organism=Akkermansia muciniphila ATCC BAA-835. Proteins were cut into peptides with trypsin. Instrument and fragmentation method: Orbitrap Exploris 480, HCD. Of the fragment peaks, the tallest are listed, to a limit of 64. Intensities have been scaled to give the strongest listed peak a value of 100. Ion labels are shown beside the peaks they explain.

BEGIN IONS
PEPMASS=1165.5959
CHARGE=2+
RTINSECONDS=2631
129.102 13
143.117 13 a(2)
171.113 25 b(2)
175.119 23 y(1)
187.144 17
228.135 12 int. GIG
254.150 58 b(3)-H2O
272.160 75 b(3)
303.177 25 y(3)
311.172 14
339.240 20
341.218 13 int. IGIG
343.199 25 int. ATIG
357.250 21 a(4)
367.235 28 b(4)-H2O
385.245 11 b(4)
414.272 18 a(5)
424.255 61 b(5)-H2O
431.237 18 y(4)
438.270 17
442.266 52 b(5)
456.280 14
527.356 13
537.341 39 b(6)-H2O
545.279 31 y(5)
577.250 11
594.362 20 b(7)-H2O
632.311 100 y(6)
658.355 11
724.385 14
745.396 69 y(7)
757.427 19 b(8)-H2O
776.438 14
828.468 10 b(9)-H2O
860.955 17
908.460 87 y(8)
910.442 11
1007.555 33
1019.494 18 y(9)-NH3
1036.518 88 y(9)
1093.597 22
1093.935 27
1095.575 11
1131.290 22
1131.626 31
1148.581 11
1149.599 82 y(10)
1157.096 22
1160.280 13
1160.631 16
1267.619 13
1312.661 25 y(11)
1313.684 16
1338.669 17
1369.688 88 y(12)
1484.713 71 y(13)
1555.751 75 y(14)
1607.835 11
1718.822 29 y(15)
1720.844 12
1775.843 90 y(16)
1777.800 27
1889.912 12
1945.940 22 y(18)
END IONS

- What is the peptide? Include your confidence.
  VATIGIGYADGYLQYLSNQGAR - 99%

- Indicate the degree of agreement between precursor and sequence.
  +3.0 ppm, based on a calculated m/z of 1165.5924.

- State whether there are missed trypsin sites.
  No.

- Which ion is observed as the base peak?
  For m/z 632.311, the assignment is y(6): the last 6 residues (SNQGAR), charge 1+.

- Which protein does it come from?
  Alanine racemase (Amuc_1850, B2UN53), residues 275 to 296.